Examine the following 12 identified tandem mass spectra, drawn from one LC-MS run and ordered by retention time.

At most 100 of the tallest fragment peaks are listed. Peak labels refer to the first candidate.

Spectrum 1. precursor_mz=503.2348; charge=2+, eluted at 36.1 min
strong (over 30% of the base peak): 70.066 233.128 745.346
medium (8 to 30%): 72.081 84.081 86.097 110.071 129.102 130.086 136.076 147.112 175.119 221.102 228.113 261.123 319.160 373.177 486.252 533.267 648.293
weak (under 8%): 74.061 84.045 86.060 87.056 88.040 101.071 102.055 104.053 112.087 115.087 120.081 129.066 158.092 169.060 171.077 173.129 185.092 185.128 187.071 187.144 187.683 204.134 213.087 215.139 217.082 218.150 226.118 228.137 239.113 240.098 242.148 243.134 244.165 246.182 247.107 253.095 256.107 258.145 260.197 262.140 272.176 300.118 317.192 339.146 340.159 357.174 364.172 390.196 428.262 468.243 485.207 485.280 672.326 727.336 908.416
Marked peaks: imm(P) (70.066) | imm(E-H2O) (84.045) | imm(E) (102.055) | imm(R-NH3) (112.087) | imm(Y) (136.076) | y_1-NH3 (158.092) | y_1 (175.119) | internal-PN[+0.9840]-CO (185.092) | internal-PN[+0.9840] (213.087) | internal-SE (217.082) | a_2 (233.128) | b_2 (261.123) | internal-PN[+0.9840]S (300.118) | y_3 (317.192) | y_7-H2O 2+ (364.172) | y_7 2+ (373.177) | y_5 (533.267) | y_6 (648.293) | y_7-H2O (727.336) | y_7 (745.346) | y_8 (908.416)
Candidates, best first: {"PYPN[+0.9840]SEAAR": "99%"}

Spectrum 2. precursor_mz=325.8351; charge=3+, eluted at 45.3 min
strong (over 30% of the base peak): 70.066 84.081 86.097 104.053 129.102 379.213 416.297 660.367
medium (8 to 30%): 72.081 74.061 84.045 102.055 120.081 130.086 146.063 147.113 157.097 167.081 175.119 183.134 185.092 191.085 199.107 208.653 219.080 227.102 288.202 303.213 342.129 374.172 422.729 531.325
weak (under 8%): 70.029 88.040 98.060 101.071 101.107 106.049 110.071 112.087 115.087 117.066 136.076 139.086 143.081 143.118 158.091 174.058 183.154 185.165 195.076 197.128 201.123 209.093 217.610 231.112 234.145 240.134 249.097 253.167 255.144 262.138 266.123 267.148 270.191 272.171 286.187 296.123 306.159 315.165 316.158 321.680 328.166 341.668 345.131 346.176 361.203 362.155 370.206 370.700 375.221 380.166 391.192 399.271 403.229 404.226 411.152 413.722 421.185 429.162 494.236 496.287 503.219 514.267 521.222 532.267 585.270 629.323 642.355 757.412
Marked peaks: imm(P) (70.066) | y_1 2+ (74.061) | imm(E-H2O) (84.045) | imm(K-NH3) (84.081) | imm(L/I) (86.097) | imm(D) (88.040) | imm(K) (101.107) | imm(E) (102.055) | imm(M) (104.053) | imm(R-NH3) (112.087) | y_1-H2O (129.102) | y_1-NH3 (130.086) | y_1 (147.113) | internal-SP-CO (157.097) | internal-SP-H2O (167.081) | internal-SP (185.092) | a_2 (191.085) | internal-PE-CO (199.107) | y_3 2+ (208.653) | internal-PE-H2O (209.093) | b_2 (219.080) | internal-PE (227.102) | internal-IR (270.191) | y_2-NH3 (286.187) | y_2 (303.213) | y_5-H2O 2+ (321.680) | internal-PED (342.129) | y_6-H2O 2+ (370.206) | y_6-NH3 2+ (370.700) | y_6 2+ (379.213) | y_3-NH3 (399.271) | y_7-H2O 2+ (413.722) | y_3 (416.297) | y_7 2+ (422.729) | internal-SPED (429.162) | y_4 (531.325) | y_5-H2O (642.355) | y_5 (660.367) | y_6 (757.412)
Candidates, best first: {"MSPEDIRK": "99%"}

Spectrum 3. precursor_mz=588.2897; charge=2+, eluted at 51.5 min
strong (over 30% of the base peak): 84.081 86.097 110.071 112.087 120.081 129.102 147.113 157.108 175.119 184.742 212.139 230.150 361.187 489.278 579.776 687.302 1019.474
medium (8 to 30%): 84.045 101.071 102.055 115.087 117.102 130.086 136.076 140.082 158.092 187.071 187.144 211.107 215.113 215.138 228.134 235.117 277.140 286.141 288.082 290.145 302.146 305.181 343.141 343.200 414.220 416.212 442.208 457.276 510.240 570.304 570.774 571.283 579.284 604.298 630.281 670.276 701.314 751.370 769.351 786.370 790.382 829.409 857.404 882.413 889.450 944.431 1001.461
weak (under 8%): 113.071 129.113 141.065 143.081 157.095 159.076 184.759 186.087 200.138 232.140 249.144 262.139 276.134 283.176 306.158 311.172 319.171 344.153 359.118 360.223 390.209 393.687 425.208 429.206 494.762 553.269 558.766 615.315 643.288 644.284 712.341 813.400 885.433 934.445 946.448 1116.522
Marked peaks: imm(H) (110.071) | imm(R-NH3) (112.087) | imm(F) (120.081) | a_1 (129.113) | internal-AS-H2O (141.065) | y_1-H2O (157.108) | y_1-NH3 (158.092) | internal-AS (159.076) | y_1 (175.119) | y_2-NH3 (215.113) | y_2 (232.140) | b_2-NH3 (277.140) | internal-DVA (286.141) | y_3-NH3 (302.146) | y_3 (319.171) | b_5 2+ (344.153) | y_4 (390.209) | b_6 2+ (393.687) | b_3 (425.208) | b_7 2+ (429.206) | y_5 (489.278) | y_9 2+ (510.240) | p-H2O 2+ (579.284) | p-NH3 2+ (579.776) | y_6 (604.298) | b_5-NH3 (670.276) | b_5 (687.302) | y_7 (751.370) | b_6-NH3 (769.351) | b_6 (786.370) | a_7 (829.409) | b_7 (857.404) | y_8 (882.413) | b_8 (944.431) | b_9 (1001.461) | y_9 (1019.474)
Candidates, best first: {"RHMFDVASGR": "99%"}

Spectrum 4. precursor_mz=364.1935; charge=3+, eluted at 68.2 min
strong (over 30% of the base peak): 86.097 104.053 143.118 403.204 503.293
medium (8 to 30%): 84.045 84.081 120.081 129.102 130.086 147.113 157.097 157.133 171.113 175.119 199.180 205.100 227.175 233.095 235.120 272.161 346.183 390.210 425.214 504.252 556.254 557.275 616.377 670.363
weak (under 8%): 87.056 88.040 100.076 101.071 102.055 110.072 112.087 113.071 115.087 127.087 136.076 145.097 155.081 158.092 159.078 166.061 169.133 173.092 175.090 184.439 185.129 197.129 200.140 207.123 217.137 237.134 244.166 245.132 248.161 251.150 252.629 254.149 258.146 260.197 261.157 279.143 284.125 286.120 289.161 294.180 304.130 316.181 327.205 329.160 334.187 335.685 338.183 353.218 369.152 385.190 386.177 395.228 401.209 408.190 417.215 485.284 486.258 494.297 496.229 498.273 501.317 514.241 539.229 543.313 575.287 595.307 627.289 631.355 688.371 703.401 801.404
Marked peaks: imm(L/I) (86.097) | imm(N) (87.056) | imm(M) (104.053) | imm(R-NH3) (112.087) | a_2 (143.118) | internal-AT-CO (145.097) | internal-AT-H2O (155.081) | internal-LA-CO (157.133) | y_1-NH3 (158.092) | internal-TG (159.078) | b_2 (171.113) | internal-AT (173.092) | y_1 (175.119) | internal-LA (185.129) | internal-TM-CO (205.100) | internal-ML-CO (217.137) | internal-TM (233.095) | a_3 (244.166) | internal-ML (245.132) | y_5 2+ (252.629) | b_3-H2O (254.149) | b_3 (272.161) | y_6-H2O 2+ (279.143) | internal-ATM-H2O (286.120) | y_2 (289.161) | internal-ATM (304.130) | y_3-NH3 (329.160) | y_7-H2O 2+ (335.685) | y_3 (346.183) | b_4-H2O (385.190) | y_4-NH3 (386.177) | y_8-H2O 2+ (401.209) | b_4 (403.204) | internal-ATML (417.215) | b_5-H2O (498.273) | y_5 (504.252) | y_6-H2O (557.275) | y_6 (575.287) | b_7-H2O (670.363) | b_7 (688.371) | y_8-H2O (801.404)
Candidates, best first: {"VATMLATGGNR": "99%"}

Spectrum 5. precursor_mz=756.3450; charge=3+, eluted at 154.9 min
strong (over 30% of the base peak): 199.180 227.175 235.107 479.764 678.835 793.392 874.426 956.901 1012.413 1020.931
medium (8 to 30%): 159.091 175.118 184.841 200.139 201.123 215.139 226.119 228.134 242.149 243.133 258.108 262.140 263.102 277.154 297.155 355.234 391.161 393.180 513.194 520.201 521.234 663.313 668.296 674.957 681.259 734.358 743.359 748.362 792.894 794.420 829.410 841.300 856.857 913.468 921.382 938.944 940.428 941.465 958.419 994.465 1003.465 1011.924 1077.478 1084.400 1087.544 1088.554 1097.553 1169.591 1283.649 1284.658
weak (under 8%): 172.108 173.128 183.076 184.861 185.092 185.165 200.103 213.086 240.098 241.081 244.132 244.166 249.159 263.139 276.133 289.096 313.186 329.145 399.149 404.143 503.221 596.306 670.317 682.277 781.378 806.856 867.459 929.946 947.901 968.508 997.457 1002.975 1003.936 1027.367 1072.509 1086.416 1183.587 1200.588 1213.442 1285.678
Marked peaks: imm(W) (159.091) | a_2 (199.180) | b_2 (227.175) | y_2-H2O (244.132) | y_2 (262.140) | internal-LQA (313.186) | internal-QAE (329.145) | b_3 (355.234) | y_3 (393.180) | y_4 (521.234) | y_6 (841.300) | y_13 2+ (856.857) | y_14 2+ (921.382) | y_15-H2O 2+ (947.901) | y_15 2+ (956.901) | y_16-H2O 2+ (1011.924) | y_16-NH3 2+ (1012.413) | y_16 2+ (1020.931) | y_17 2+ (1077.478) | y_8 (1084.400) | y_9 (1213.442)
Candidates, best first: {"LLQAETERLEGWC[+57.0215]C[+57.0215]QMDK": "99%"}

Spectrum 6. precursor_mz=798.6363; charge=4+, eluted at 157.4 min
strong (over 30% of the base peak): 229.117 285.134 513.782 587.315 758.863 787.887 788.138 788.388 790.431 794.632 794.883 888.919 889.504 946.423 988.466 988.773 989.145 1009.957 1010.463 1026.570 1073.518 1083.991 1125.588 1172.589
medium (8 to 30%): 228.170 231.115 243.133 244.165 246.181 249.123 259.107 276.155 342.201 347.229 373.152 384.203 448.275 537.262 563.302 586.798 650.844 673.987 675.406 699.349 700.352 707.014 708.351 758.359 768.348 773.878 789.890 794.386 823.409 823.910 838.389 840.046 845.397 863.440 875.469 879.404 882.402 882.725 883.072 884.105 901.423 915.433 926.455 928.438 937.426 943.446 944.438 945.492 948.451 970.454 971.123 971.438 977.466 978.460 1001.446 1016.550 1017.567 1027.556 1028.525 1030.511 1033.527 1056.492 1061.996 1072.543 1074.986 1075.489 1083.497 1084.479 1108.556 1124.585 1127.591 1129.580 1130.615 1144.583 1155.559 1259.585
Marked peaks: y_2-H2O (228.170) | internal-EV (229.117) | y_2 (246.181) | internal-FH (285.134) | y_3 (347.229) | internal-FHV (384.203) | y_4 (448.275) | y_9 2+ (513.782) | b_8 2+ (537.262) | b_9 2+ (586.798) | y_10 2+ (587.315) | b_10 2+ (650.844) | y_17 3+ (673.987) | y_6 (675.406) | b_11-H2O 2+ (699.349) | b_5 (700.352) | y_18 3+ (707.014) | b_11 2+ (708.351) | b_18 3+ (768.348) | y_13 2+ (773.878) | y_7 (790.431) | p-NH3 4+ (794.386) | p-NH3 4+ 13C (794.632) | p-NH3 4+ 13C2 (794.883) | b_13 2+ (823.409) | b_13 2+ 13C (823.910) | y_14 2+ (838.389) | b_14-NH3 2+ (879.404) | b_21 3+ (882.402) | y_15 2+ (888.919) | y_8 (889.504) | b_22 3+ (915.433) | y_23 3+ (926.455) | y_16-H2O 2+ (937.426) | b_15-H2O 2+ (943.446) | y_16 2+ (946.423) | y_24 3+ (988.466) | b_16-NH3 2+ (1001.446) | b_16 2+ (1009.957) | y_17 2+ (1010.463) | y_9 (1026.570) | b_8-NH3 (1056.492) | b_8 (1073.518) | b_17-NH3 2+ (1074.986) | b_17-NH3 2+ 13C (1075.489) | b_17 2+ (1083.497) | b_17 2+ 13C (1083.991) | a_9 (1144.583) | b_9-NH3 (1155.559) | b_9 (1172.589)
Candidates, best first: {"[+43.0058]-GKWERPFEVKDTEEEDFHVDQVTTVK": "99%"}

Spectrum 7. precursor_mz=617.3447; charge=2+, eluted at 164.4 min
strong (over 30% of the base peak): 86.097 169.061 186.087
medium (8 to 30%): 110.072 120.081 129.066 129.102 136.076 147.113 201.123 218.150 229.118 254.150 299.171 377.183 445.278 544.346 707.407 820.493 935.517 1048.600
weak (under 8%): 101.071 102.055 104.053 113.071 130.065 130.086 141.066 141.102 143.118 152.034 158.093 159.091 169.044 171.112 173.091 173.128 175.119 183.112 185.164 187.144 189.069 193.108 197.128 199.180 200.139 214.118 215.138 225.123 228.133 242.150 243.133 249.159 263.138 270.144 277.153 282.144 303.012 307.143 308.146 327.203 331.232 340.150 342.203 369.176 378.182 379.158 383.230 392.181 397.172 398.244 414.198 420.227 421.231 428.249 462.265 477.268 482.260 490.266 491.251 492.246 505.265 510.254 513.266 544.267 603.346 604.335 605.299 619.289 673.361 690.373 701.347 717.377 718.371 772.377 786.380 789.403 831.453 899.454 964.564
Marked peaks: imm(L/I) (86.097) | imm(Q) (101.071) | y_1-H2O (129.102) | y_1-NH3 (130.086) | imm(Y) (136.076) | y_1 (147.113) | a_2 (158.093) | b_2-NH3 (169.061) | b_2 (186.087) | y_2-H2O (200.139) | y_2-NH3 (201.123) | internal-VN (214.118) | y_2 (218.150) | internal-NI (228.133) | internal-LD (229.118) | internal-QL (242.150) | internal-LY-CO (249.159) | internal-YV (263.138) | internal-LY (277.153) | b_3-NH3 (282.144) | b_3 (299.171) | internal-VNI (327.203) | y_3 (331.232) | internal-LDL (342.203) | internal-YVN (377.183) | internal-DLY (392.181) | b_4-NH3 (397.172) | b_4 (414.198) | y_4-NH3 (428.249) | y_4 (445.278) | internal-LYVN (490.266) | internal-DLYV (491.251) | internal-LDLY (505.265) | b_5-NH3 (510.254) | y_5 (544.346) | y_6 (707.407) | y_7 (820.493) | y_8 (935.517) | y_9 (1048.600)
Candidates, best first: {"GQLDLYVNIAK": "99%"}

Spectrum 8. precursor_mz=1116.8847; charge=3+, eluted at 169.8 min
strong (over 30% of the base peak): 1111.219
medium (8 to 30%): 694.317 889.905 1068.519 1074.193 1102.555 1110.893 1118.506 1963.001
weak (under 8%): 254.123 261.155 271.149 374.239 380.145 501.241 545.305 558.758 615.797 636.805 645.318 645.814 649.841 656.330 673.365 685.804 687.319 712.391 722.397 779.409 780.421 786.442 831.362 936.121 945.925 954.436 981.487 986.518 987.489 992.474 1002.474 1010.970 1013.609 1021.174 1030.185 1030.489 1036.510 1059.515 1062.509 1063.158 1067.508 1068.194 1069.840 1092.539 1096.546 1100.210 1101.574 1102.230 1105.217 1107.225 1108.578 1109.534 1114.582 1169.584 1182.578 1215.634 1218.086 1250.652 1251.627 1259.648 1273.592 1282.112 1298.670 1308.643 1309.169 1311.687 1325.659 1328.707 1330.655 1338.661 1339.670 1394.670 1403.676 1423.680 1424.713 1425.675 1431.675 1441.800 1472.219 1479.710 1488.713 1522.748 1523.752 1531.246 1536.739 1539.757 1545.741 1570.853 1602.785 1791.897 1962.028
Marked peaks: b_2-NH3 (254.123) | y_2 (261.155) | b_2 (271.149) | y_3 (374.239) | b_4 (501.241) | y_5 (545.305) | b_9 2+ (558.758) | b_10 2+ (636.805) | y_6-NH3 (656.330) | y_6 (673.365) | b_11-NH3 2+ (685.804) | b_11 2+ (694.317) | y_13-H2O 2+ (712.391) | y_7 (786.442) | b_7 (831.362) | b_14 2+ (889.905) | b_15-NH3 2+ (945.925) | b_15 2+ (954.436) | y_9 (986.518) | b_16-NH3 2+ (1002.474) | b_16 2+ (1010.970) | b_17 2+ (1067.508) | y_19-NH3 2+ (1108.578) | b_18-NH3 2+ (1109.534) | p-H2O 3+ (1110.893) | p-NH3 3+ (1111.219) | y_10 (1114.582) | y_11 (1215.634) | y_21-H2O 2+ (1250.652) | y_21 2+ (1259.648) | b_21-NH3 2+ (1273.592) | b_21 2+ (1282.112) | y_12-NH3 (1311.687) | y_12 (1328.707) | b_22 2+ (1338.661) | y_24 2+ (1424.713) | y_13 (1441.800) | b_25-NH3 2+ (1479.710) | y_26-NH3 2+ (1531.246) | y_26 2+ (1539.757) | y_14 (1570.853) | y_17 (1962.028)
Candidates, best first: {"NRTENSERERDVYEELLTQAEIQGNINK": "99%"}

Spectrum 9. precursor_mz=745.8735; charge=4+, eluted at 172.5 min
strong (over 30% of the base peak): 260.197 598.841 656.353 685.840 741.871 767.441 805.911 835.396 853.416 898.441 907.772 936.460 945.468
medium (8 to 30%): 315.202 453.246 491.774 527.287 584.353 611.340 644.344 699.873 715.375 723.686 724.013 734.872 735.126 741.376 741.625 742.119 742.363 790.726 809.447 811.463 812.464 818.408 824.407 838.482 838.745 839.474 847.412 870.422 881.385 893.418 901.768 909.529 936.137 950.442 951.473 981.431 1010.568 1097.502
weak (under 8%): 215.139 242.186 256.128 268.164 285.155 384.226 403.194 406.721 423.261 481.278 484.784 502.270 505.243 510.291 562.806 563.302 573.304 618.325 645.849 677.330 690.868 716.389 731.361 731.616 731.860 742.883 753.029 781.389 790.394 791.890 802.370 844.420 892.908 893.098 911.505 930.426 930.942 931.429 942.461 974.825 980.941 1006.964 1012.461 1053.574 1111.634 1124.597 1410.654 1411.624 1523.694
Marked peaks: internal-IT (215.139) | y_2-H2O (242.186) | y_2 (260.197) | y_3 (423.261) | b_9 2+ (484.784) | y_4 (510.291) | b_6 (584.353) | b_11 2+ (598.841) | y_5 (611.340) | b_12 2+ (656.353) | y_11-NH3 2+ (677.330) | y_11 2+ (685.840) | b_13-H2O 2+ (690.868) | b_13 2+ (699.873) | y_18 3+ (723.686) | b_19 3+ (724.013) | p-H2O 4+ (741.376) | p-NH3 4+ (741.625) | p-NH3 4+ 13C (741.871) | p-NH3 4+ 13C2 (742.119) | p-NH3 4+ 13C3 (742.363) | b_20 3+ (753.029) | b_21 3+ (790.726) | y_13 2+ (791.890) | b_15 2+ (805.911) | y_7 (811.463) | b_8 (812.464) | b_22 3+ (824.407) | y_14 2+ (835.396) | b_23 3+ (853.416) | y_15 2+ (892.908) | b_24 3+ (907.772) | b_25 3+ (945.468) | y_16 2+ (950.442) | y_17 2+ (1006.964)
Candidates, best first: {"RVTGGLLDRLDDSPDQC[+57.0215]RDSITSYLK": "99%"}

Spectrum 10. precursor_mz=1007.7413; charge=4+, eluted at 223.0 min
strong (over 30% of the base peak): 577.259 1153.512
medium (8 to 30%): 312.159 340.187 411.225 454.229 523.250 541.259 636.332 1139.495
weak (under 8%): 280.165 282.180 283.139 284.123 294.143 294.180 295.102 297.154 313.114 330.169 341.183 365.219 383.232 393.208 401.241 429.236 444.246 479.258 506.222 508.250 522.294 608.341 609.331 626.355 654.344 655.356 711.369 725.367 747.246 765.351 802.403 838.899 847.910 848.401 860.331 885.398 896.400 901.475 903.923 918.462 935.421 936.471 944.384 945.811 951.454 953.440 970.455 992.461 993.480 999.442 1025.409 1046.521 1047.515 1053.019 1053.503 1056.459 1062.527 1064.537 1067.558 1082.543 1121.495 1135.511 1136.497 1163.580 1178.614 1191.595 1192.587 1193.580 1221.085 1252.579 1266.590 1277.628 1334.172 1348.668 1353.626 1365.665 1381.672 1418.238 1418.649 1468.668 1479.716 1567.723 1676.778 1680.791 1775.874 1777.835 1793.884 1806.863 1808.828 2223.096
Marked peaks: internal-PQG (283.139) | y_2 (294.180) | b_3-H2O (312.159) | b_3 (330.169) | internal-PLE (340.187) | a_4 (401.241) | b_4-H2O (411.225) | b_4 (429.236) | internal-PLEN (454.229) | internal-PQGPGA (508.250) | internal-PLENS (541.259) | y_10 2+ (577.259) | a_6 (626.355) | b_6-H2O (636.332) | b_6 (654.344) | b_7 (711.369) | y_6 (725.367) | b_9-NH3 (848.401) | y_7 (885.398) | y_16 2+ (903.923) | b_10-H2O (918.462) | b_10 (936.471) | y_8 (999.442) | b_12-H2O (1046.521) | b_12-NH3 (1047.515) | y_9 (1056.459) | b_12 (1064.537) | y_10-H2O (1135.511) | y_10-NH3 (1136.497) | y_10 (1153.512) | b_13 (1193.580) | y_11 (1266.590) | y_12 (1353.626) | y_25-H2O 2+ (1365.665) | b_15 (1381.672) | b_17 (1567.723) | b_18 (1680.791) | b_19-H2O (1775.874) | b_19 (1793.884) | y_16 (1806.863)
Candidates, best first: {"ELSVPQGPGAGAESTGEIINNTVPLENSIPGNC[+57.0215]C[+57.0215]SALFK": "99%"}

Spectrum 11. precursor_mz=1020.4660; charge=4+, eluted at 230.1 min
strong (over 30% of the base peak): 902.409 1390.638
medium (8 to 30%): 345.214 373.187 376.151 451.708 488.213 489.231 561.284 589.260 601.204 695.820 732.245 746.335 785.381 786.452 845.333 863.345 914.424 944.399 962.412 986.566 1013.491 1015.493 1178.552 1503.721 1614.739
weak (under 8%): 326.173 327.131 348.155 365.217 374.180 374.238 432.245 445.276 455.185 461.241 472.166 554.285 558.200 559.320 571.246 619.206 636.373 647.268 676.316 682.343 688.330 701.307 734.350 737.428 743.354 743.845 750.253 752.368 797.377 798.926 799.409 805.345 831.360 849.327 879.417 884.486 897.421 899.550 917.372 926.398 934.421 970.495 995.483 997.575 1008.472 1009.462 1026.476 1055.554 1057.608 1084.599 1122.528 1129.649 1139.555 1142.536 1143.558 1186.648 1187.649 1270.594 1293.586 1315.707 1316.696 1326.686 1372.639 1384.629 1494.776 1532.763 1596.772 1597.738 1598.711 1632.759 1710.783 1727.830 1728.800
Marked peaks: internal-PVE (326.173) | y_3 (345.214) | internal-PFQ (373.187) | internal-PDY (376.151) | y_4 (432.245) | y_8 2+ (451.708) | b_5-H2O (472.166) | internal-PFQD (488.213) | internal-LPDY (489.231) | internal-PVEVE (554.285) | internal-PEDES (558.200) | y_5 (561.284) | internal-PFQDT (589.260) | b_6-H2O (601.204) | y_6 (676.316) | internal-PVEVEQ (682.343) | y_12 2+ (695.820) | b_7-H2O (732.245) | y_13-H2O 2+ (743.354) | y_13-NH3 2+ (743.845) | b_7 (750.253) | y_13 2+ (752.368) | b_8-H2O (845.333) | b_8 (863.345) | y_8 (902.409) | a_9 (934.421) | b_9-H2O (944.399) | b_9 (962.412) | y_9 (1015.493) | y_10 (1178.552) | y_11 (1293.586) | y_12-H2O (1372.639) | y_12 (1390.638) | y_13 (1503.721) | y_14-H2O (1614.739) | y_14 (1632.759)
Candidates, best first: {"SESGEEMLVPFQDTPVEVEQNTELPDYLPEDESPTK": "90%"}

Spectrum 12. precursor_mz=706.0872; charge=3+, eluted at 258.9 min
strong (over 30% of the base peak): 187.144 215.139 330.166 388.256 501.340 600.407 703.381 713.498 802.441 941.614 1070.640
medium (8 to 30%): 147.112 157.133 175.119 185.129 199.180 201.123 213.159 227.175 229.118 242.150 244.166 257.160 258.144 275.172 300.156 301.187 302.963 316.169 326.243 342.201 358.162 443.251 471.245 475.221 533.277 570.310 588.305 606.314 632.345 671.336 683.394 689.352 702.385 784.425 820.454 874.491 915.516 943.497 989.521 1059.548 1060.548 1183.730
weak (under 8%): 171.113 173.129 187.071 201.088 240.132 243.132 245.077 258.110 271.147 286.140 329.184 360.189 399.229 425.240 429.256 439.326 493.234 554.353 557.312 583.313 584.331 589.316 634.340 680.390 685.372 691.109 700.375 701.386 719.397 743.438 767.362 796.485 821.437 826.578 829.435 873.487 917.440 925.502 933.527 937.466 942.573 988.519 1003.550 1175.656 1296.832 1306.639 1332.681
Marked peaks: y_1 (147.112) | a_2 (187.144) | internal-LL-CO (199.180) | internal-ID-CO (201.123) | internal-LV (213.159) | b_2 (215.139) | internal-LL (227.175) | internal-ID (229.118) | internal-LQ (242.150) | internal-LE (243.132) | internal-ED (245.077) | y_2-H2O (257.160) | y_2-NH3 (258.144) | y_2 (275.172) | internal-ILV (326.243) | b_3 (330.166) | internal-IDL (342.201) | internal-LED (358.162) | y_3 (388.256) | b_4-H2O (425.240) | internal-ILVL (439.326) | b_4 (443.251) | internal-LLED (471.245) | y_4 (501.340) | b_5-H2O (588.305) | y_5 (600.407) | b_5 (606.314) | b_6-H2O (689.352) | y_6 (713.498) | b_7-H2O (802.441) | y_7 (826.578) | b_8-H2O (915.516) | b_8 (933.527) | y_9 (1070.640) | b_10 (1175.656) | y_10 (1183.730)
Candidates, best first: {"TIDLYTLLLEDILVLLQK": "99%"}

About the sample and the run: Sample organism: Homo sapiens. Proteolytic enzyme: trypsin. Fragmentation = HCD.